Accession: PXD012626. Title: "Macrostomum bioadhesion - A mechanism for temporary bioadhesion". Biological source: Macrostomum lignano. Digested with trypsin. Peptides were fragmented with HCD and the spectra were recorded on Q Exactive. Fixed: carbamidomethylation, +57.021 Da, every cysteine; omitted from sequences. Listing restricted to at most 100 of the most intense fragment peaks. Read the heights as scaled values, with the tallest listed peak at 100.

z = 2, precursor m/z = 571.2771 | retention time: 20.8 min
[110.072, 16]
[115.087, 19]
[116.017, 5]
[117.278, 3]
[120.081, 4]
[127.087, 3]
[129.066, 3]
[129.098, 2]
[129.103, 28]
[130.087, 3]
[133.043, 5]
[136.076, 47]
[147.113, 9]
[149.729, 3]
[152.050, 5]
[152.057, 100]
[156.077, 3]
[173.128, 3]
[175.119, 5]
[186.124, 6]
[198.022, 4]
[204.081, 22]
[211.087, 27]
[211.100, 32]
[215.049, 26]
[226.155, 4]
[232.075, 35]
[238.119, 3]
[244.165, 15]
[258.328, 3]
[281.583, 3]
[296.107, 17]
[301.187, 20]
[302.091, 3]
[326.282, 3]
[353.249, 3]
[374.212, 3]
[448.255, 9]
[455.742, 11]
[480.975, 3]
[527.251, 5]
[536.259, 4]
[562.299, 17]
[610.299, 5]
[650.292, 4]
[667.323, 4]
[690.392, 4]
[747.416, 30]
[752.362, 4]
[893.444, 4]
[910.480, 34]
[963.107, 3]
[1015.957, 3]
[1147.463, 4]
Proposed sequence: ACYGKNFGPK
ID confidence: 99%
Monoisotopic mass: 1140.5386 Da
Intensity explained: 49%
Backbone bonds with an ion: 8 of 9
Observed mass: 1140.540 Da
Peak identities:
m/z 120.081: F immonium
m/z 129.103: y1-H2O
m/z 130.087: y1-NH3
m/z 133.043: C(cam) immonium
m/z 136.076: Y immonium
m/z 147.113: y1
m/z 186.124: internal GK
m/z 204.081: a2
m/z 226.155: y2-H2O
m/z 232.075: b2
m/z 244.165: y2
m/z 301.187: y3
m/z 374.212: y7++
m/z 448.255: y4
m/z 455.742: y8++
m/z 527.251: y9-NH3++
m/z 562.299: y5
m/z 690.392: y6
m/z 747.416: y7
m/z 893.444: y8-NH3
m/z 910.480: y8